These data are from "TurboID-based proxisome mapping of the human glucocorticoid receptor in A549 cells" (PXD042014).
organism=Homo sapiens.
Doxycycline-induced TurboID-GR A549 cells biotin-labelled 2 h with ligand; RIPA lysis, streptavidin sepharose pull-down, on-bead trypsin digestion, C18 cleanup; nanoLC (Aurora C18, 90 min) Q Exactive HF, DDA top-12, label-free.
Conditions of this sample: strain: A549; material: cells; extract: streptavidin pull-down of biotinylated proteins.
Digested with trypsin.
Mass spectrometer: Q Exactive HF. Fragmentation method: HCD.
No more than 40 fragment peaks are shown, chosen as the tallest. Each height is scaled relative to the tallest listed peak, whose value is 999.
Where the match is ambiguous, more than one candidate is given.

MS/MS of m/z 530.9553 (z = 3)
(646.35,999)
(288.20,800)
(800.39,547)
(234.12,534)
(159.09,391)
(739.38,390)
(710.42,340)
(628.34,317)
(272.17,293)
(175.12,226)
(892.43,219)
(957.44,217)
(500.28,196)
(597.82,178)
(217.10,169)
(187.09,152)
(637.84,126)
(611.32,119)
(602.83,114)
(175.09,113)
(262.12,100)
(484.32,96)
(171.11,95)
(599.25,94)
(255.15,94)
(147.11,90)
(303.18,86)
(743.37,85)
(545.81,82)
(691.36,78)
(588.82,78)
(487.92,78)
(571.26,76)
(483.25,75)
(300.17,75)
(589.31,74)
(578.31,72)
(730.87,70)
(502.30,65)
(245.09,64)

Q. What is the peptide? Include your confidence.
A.
* LWSNSHRPELVRP (confidence 99%)

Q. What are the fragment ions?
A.
y2+ 272.17
y4+ 484.32
y6+ 710.42
y8++ 502.30
y9++ 545.81
y10++ 602.83
y11++ 646.35
y12++ 739.38
b2+ 300.17
y2-NH3+ 255.15
y11-NH3++ 637.84
y12-NH3++ 730.87
b5-NH3+ 571.26
imm. W 159.09

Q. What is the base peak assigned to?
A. m/z 646.35 is identified as y11++, representing the last 11 residues (SNSHRPELVRP), charge 2+.

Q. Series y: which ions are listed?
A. y2, y4, y6, y8, y9, y10, y11 and y12.